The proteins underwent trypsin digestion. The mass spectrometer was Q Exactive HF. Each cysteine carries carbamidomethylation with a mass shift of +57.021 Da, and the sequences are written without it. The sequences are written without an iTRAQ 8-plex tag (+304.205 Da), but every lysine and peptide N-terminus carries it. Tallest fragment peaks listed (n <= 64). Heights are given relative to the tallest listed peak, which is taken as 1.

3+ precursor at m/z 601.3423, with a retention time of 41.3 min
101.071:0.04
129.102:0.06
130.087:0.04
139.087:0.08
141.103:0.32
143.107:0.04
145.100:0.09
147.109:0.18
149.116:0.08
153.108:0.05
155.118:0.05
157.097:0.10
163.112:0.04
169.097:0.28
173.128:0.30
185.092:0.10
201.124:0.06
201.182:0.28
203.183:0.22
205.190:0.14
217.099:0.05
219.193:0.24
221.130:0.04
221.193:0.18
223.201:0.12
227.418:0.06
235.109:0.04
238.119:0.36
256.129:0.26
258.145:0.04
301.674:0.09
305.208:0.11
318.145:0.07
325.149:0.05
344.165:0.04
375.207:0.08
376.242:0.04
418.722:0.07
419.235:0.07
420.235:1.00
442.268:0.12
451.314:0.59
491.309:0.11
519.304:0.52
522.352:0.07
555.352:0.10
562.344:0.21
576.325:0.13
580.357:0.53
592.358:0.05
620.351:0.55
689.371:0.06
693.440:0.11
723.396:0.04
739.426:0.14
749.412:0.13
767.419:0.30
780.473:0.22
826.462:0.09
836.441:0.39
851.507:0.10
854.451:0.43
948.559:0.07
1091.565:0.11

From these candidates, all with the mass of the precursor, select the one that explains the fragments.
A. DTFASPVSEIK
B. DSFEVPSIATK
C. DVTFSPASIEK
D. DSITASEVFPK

C, peptide DVTFSPASIEK. Number of matched b and y ions: 4 for A, 2 for B, 11 for C and 3 for D.

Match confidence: very strong
Identified fragments: 157.097 int SP-CO, 169.097 int PA, 173.128 int VT-CO, 185.092 int SP, 201.124 int VT, 238.119 int SPA-H2O, 256.129 int SPA, 420.235 b1, 451.314 y1, 491.309 a2, 519.304 b2, 562.344 y2-H2O, 580.357 y2, 592.358 a3, 620.351 b3, 693.440 y3, 739.426 a4, 749.412 b4-H2O, 767.419 b4, 780.473 y4, 836.441 b5-H2O, 851.507 y5, 854.451 b5, 948.559 y6, 1091.565 b8-H2O